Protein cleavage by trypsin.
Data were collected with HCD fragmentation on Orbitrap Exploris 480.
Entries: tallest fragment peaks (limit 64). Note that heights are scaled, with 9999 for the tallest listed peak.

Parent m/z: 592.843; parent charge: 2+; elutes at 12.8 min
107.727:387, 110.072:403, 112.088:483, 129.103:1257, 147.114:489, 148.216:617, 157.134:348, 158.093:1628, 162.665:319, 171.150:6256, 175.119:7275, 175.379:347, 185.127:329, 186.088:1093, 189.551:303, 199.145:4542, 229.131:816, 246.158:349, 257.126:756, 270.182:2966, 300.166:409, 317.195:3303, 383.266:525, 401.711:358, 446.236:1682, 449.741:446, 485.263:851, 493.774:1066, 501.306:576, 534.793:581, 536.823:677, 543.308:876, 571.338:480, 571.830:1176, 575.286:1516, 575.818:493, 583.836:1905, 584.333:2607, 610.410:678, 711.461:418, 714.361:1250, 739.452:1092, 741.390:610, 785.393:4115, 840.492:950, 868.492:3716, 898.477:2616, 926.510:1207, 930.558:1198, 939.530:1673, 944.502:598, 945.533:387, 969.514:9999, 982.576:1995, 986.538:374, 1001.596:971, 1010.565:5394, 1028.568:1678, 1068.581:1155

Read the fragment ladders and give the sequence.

Precursor neutral mass is 1183.671 Da (m/z 592.843, charge state 2+).

y series from the C-terminal end, starting value H2O + H+ (19.018):
y1 175.119: +156.101 = R
y2 246.158: +71.039 = A
y3 317.195: +71.037 = A
y4 446.236: +129.041 = E
y5 575.286: +129.050 = E
y? 986.538: +411.252 = a stretch that the mass alone does not identify
From the end of the y ladder to the whole peptide (MH+): 198.14 = tentatively V + V

From a start of one proton (1.007), the b ions read from the N-terminal end:
b2 199.145: +198.138 = tentatively V + V
b3 270.182: +71.037 = A
b4 383.266: +113.084 = L/I
b6 610.410: +227.144 = a gap that could be A + R, or K + V, or L/I + N, or Q + V
b7 739.452: +129.042 = E
b8 868.492: +129.040 = E
b9 939.530: +71.038 = A
b10 1010.565: +71.035 = A
MH+ minus water minus the last b ion: 156.10 = R

Putting the steps together: [198.138]AL[227.144]EEAAR. This is not a full sequence. Leu and Ile weigh the same, so both are written L.

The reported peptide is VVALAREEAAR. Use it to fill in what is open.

198.138: VV, 198.137 by calculation
227.144: AR, 227.138 by calculation
The peptide's calculated mass is 1183.667 Da.

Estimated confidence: firm, 99%
Peaks accounted for: 175.119 -> y(1) | 246.158 -> y(2) | 317.195 -> y(3) | 446.236 -> y(4) | 575.286 -> y(5) | 401.711 -> y(7) 2+ | 986.538 -> y(9) | 493.774 -> y(9) 2+ | 543.308 -> y(10) 2+ | 199.145 -> b(2) | 270.182 -> b(3) | 383.266 -> b(4) | 610.410 -> b(6) | 739.452 -> b(7) | 868.492 -> b(8) | 939.530 -> b(9) | 1010.565 -> b(10) | 158.093 -> y(1)-NH3 | 229.131 -> y(2)-NH3 | 300.166 -> y(3)-NH3 | 714.361 -> y(6)-NH3 | 785.393 -> y(7)-NH3 | 898.477 -> y(8)-NH3 | 449.741 -> y(8)-NH3 2+ | 969.514 -> y(9)-NH3 | 485.263 -> y(9)-NH3 2+ | 1068.581 -> y(10)-NH3 | 534.793 -> y(10)-NH3 2+ | 171.150 -> a(2) | 840.492 -> a(8) | 982.576 -> a(10) | 583.836 -> prec-H2O 2+ | 584.333 -> prec-NH3 2+ | 157.134 -> internal AL-CO | 185.127 -> internal AL | 112.088 -> imm. R-NH3